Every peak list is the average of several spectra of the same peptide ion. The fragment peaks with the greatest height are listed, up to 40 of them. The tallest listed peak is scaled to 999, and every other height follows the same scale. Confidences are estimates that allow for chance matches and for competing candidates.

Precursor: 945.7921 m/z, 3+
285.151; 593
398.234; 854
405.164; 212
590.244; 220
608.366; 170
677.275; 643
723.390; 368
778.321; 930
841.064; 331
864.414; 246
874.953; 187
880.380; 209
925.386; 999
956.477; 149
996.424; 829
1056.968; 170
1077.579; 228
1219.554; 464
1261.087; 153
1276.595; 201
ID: NAVLPLDPSGILFNDC(cam)LAFTSNADDR, probability 0.90
Elemental formula: C123H191N33O42S
Monoisotopic mass: 2834.3545 Da
Stretches of unproven order: N1-V3, P5-L6, P8-I11, L12-L17, N22-A23, D24-R26
Fragment annotation:
- y8, 925.386
- y7, 778.321
- b4, 398.234
- y9, 996.424
- y6, 677.275
- b3, 285.151
- y22++, 1219.554
- b7, 723.390
- b11, 1077.579
- y5, 590.244
- y3, 405.164
- y19++, 1056.968
- b6, 608.366

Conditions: The sample was sourced from Zea mays. Spectra were acquired by CID fragmentation.